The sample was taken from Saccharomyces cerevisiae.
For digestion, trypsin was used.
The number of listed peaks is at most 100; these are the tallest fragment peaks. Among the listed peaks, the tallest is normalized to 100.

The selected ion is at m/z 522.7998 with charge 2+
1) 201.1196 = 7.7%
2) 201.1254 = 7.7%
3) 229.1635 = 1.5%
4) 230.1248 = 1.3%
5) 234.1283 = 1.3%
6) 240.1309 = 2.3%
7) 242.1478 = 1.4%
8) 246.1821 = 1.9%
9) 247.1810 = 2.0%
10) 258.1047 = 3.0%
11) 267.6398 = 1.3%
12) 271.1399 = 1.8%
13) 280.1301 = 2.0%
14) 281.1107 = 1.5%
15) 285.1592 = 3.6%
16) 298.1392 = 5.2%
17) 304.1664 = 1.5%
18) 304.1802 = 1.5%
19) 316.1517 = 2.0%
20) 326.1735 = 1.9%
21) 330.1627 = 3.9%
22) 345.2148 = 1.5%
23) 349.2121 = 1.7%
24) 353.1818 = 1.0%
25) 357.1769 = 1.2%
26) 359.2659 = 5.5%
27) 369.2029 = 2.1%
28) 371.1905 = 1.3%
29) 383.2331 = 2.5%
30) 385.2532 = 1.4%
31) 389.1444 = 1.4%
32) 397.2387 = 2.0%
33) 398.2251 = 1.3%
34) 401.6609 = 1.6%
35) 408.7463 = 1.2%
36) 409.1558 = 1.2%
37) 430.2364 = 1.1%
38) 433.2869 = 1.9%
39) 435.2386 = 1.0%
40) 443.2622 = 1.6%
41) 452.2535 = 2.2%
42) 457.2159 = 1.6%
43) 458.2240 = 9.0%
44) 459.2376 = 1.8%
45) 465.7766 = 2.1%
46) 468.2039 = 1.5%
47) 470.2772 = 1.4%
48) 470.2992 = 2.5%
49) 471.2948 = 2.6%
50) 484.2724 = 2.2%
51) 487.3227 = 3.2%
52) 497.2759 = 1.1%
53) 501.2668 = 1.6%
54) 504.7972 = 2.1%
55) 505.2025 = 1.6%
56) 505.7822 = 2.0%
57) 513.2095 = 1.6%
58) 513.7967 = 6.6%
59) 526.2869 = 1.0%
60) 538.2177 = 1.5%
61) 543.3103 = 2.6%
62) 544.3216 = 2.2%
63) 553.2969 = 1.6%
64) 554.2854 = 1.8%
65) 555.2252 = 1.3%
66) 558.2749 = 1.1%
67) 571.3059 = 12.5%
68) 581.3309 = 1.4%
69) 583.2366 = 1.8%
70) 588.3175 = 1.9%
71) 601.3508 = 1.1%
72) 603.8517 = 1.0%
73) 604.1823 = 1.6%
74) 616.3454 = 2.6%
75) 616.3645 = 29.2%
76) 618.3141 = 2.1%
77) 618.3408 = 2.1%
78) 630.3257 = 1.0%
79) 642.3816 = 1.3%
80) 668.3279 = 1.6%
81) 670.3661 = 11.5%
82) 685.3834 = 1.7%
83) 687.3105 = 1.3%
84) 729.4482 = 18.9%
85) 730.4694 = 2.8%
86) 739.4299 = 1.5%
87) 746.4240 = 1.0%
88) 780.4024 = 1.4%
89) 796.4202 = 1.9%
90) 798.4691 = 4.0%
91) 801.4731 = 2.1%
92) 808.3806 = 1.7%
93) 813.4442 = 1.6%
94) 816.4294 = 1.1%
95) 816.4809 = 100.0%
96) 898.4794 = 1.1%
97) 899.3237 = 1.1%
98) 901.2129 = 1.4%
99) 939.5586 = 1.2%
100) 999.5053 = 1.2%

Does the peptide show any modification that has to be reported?
No.

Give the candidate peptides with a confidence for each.
DISLEQIVK
Assignment confidence: 0.99

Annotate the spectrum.
246.1821 -> y2, 359.2659 -> y3, 487.3227 -> y4, 616.3645 -> y5, 729.4482 -> y6, 816.4809 -> y7, 408.7463 -> y7++, 316.1517 -> b3, 558.2749 -> b5, 898.4794 -> b8, 470.2992 -> y4-NH3, 798.4691 -> y7-H2O, 298.1392 -> b3-H2O, 668.3279 -> b6-H2O, 201.1254 -> a2, 513.7967 -> prec-H2O++, 242.1478 -> QI internal, 330.1627 -> SLE internal, 353.1818 -> LEQ-H2O internal, 371.1905 -> LEQ internal, 458.2240 -> SLEQ internal, 484.2724 -> LEQI internal

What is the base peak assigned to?
The peak at m/z 816.4809 belongs to y7, i.e. the last 7 residues (SLEQIVK), charge 1+.

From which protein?
NGG1-interacting factor 3 (NIF3, P53081), residues 168 to 176.